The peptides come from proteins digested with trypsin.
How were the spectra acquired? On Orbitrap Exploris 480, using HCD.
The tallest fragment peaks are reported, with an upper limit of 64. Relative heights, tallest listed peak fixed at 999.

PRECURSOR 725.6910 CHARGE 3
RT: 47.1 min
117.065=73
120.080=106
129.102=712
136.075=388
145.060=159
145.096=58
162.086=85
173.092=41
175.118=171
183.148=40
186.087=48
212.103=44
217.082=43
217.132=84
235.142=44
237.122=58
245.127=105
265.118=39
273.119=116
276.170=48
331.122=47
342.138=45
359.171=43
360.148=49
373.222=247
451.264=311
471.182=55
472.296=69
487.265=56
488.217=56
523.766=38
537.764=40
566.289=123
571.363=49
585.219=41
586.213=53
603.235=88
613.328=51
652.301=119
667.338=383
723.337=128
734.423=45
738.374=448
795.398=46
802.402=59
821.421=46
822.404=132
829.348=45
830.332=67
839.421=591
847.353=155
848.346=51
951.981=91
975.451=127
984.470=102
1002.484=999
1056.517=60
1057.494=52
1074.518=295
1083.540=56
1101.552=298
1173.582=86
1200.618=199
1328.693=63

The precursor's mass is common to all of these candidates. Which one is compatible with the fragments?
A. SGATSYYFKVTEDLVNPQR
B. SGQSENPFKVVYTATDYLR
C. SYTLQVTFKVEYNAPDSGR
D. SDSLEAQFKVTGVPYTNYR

SGQSENPFKVVYTATDYLR (B).

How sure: 99%
Ion assignments:
m/z 1002.484: y8
m/z 839.421: y7
m/z 738.374: y6
m/z 136.075: imm. Y
m/z 667.338: y5
m/z 451.264: y3
m/z 1101.552: y9
m/z 1074.518: b10
m/z 373.222: internal-PFK
m/z 1200.618: y10
m/z 175.118: y1
m/z 145.060: b2
m/z 847.353: b8
m/z 975.451: b9
m/z 566.289: y4
m/z 273.119: b3
m/z 120.080: imm. F
m/z 245.127: internal-PF
m/z 984.470: y8-H2O
m/z 951.981: y16++
m/z 603.235: b6
m/z 1173.582: b11
m/z 217.132: internal-PF-CO
m/z 117.065: a2
m/z 830.332: b8-NH3
m/z 145.096: internal-TA-CO
m/z 237.122: internal-YT-CO
m/z 1083.540: y9-H2O
m/z 487.265: internal-NPFK
m/z 471.182: b5-H2O
m/z 586.213: b6-NH3
m/z 1057.494: b10-NH3
m/z 360.148: b4
m/z 276.170: internal-FK
m/z 186.087: internal-GQ
m/z 331.122: internal-SEN
m/z 734.423: internal-PFKVVY
m/z 829.348: b8-H2O
m/z 342.138: b4-H2O
m/z 212.103: internal-NP
m/z 217.082: internal-SE
m/z 359.171: internal-NPF
m/z 585.219: b6-H2O
m/z 173.092: internal-TA
m/z 537.764: b10++
m/z 265.118: internal-YT